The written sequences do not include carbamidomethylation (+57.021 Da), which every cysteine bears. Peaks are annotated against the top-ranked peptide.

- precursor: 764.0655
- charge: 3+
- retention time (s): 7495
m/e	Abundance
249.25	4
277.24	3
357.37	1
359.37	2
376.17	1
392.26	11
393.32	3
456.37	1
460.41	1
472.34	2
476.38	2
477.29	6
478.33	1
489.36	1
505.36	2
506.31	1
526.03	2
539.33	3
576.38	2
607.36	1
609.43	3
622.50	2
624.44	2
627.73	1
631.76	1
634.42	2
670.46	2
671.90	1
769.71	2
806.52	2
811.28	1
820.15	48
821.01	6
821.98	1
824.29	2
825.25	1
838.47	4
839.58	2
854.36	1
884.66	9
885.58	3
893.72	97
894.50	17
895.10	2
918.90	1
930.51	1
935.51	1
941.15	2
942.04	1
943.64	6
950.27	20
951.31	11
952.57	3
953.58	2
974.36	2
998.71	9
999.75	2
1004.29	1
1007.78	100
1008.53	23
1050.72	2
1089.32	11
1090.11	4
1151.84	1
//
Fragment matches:
249.25: a2+
277.24: b2+
359.37: y3+
392.26: b3+
393.32: b3+ M+1
476.38: y8++
505.36: b4+
609.43: y5+
624.44: a5+
769.71: y14++
806.52: b7-H2O+
820.15: y15++
838.47: y7+
839.58: y7+ M+1
884.66: y16-H2O++
893.72: y16++
941.15: y17-H2O++
950.27: y17++
998.71: y18-H2O++
1007.78: y18++
1089.32: y19++
Best hit: IYDIFTAEGETVLNDHIALR (confidence 0.99)
Chemical formula: C103H160N26O33; Mass error: +4.6 ppm; Explained intensity: 72%; Bond coverage: 10 of 19; From protein: 2-oxoadipate dioxygenase/decarboxylase (B9G79_07120, A0A1Z3N7B6); Residues: 25-44; Protein's organism: Bdellovibrio bacteriovorus; Neutral mass: 2289.175 Da

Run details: Digested with trypsin. Fragmentation by CID. Fragments were measured at unit resolution, so match them within 0.5 m/z.